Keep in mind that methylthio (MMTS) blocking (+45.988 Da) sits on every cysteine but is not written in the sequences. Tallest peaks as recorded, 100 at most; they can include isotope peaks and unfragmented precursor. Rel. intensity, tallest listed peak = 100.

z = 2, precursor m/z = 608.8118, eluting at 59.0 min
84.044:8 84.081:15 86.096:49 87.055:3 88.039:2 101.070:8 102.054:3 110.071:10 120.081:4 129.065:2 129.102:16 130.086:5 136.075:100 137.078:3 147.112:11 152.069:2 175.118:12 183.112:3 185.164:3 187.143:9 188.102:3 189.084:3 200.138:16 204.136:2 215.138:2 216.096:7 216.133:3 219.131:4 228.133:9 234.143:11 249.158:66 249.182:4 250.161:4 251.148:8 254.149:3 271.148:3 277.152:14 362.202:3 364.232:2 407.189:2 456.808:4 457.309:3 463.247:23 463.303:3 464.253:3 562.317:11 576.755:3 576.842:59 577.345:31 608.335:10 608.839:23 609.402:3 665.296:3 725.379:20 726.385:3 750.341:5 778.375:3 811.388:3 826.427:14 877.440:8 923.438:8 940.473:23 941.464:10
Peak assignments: {"136.075": "imm(Y)", "249.158": "a2", "86.096": "imm(L/I)", "463.247": "y4", "940.473": "y8", "725.379": "y6", "200.138": "internal LN-CO", "129.102": "y1-H2O", "84.081": "imm(K-NH3)", "826.427": "y7", "277.152": "b2", "147.112": "y1", "562.317": "y5", "234.143": "y2", "228.133": "internal LN", "101.070": "imm(Q)", "923.438": "y8-NH3", "84.044": "imm(Q-NH3)", "216.096": "internal NT", "130.086": "y1-NH3", "250.161": "a2 13C", "726.385": "y6 13C", "87.055": "imm(N)", "137.078": "imm(Y) 13C", "362.202": "y3", "464.253": "y4 13C", "216.133": "y2-H2O", "188.102": "internal NT-CO"}
What it could be:
1. YLNTYVTQSK (99%)
Elemental formula: C55H85N13O18; Precursor mass error: -3.7 ppm; Explained intensity: 64%; Bonds covered: 8 of 9; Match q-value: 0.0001; Taxon: Saccharomyces cerevisiae; Neutral mass: 1215.609 Da; Residues whose order the peaks leave open: Y1-L2

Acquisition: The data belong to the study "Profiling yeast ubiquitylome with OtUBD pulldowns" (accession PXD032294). The sample analysed here came from Saccharomyces cerevisiae. The sample: material: whole cell lysate, affinity pulldown eluate; medium: YPD; time: mid-exponential phase. The digesting enzyme was trypsin. The peptides were measured on Q Exactive.